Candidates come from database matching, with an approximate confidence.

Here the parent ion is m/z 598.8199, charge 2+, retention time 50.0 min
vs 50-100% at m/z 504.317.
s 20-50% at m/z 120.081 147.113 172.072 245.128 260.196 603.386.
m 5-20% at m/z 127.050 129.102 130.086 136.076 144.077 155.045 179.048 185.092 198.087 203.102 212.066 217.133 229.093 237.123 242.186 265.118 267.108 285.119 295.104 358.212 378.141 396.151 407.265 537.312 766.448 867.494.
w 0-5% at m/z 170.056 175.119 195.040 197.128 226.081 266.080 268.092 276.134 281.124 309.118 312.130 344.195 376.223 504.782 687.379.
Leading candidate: NGGTTYVPFLK
Confidence: high
Mods: none; Calculated monoisotopic mass: 1195.6237 Da; Backbone bonds with an ion: 9 of 10; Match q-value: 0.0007; Observed mass: 1195.625 Da; Termini: one end was not made by the enzyme; Order not shown by the fragments: N1-G2
Ions assigned:
  147.113 y1 +K
  260.196 y2 +L
  407.265 y3 +F
  504.317 y4 +P
  603.386 y5 +V
  766.448 y6 +Y
  867.494 y7 +T
  172.072 b2 +NG
  229.093 b3 +G
  129.102 y1-H2O
  130.086 y1-NH3
  242.186 y2-H2O
  155.045 b2-NH3
  212.066 b3-NH3
  312.130 b4-H2O
  144.077 a2
  185.092 TT-H2O internal
  197.128 VP internal
  203.102 TT internal
  217.133 PF-CO internal
  237.123 TY-CO internal
  245.128 PF internal
  265.118 TY internal
  344.195 VPF internal
  358.212 PFL internal
  120.081 imm. F
  136.076 imm. Y

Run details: The sample was obtained from Synechococcus elongatus PCC 7942 = FACHB-805. Recorded for this sample: strain: PCC 7942; material: isolated thylakoid membranes; genotype: wild type; medium: BG11; treatment: growth light (40 µmol photons m-2 s-1); time: 14 days. The peptides result from digestion with trypsin. Instrument of acquisition: Q Exactive.